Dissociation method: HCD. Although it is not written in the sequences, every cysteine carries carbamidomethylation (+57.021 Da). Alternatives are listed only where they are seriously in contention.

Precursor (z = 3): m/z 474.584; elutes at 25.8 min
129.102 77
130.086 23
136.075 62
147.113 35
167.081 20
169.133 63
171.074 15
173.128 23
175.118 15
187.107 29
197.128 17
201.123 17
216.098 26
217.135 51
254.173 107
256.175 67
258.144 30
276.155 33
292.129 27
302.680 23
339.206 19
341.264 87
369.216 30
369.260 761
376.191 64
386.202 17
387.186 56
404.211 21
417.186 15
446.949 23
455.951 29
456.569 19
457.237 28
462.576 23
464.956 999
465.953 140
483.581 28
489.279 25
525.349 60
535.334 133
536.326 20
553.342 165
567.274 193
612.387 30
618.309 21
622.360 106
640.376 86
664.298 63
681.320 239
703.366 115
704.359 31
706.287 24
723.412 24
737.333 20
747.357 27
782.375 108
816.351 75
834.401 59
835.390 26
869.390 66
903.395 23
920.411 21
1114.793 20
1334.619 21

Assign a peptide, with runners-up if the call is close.
RVLPSSTNYQEK (prob. 0.99)

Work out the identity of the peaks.
129.102: y1-H2O, 130.086: y1-NH3, 136.075: Imm-Y, 147.113: y1, 216.098: int TN, 256.175: b2, 258.144: y2-H2O, 276.155: y2, 292.129: int YQ, 341.264: a3, 369.260: b3, 386.202: y3-H2O, 387.186: y3-NH3, 404.211: y3, 525.349: a5, 535.334: b5-H2O, 536.326: b5-NH3, 553.342: b5, 567.274: y4, 622.360: b6-H2O, 640.376: b6, 664.298: y5-NH3, 681.320: y5, 723.412: b7-H2O, 782.375: y6, 869.390: y7

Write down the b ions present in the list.
b2, b3, b5 and b6.

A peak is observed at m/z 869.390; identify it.
Peak m/z 869.390 -> y7: the last 7 residues (STNYQEK), charge 1+.

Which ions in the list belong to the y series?
y1, y2, y3, y4, y5, y6 and y7.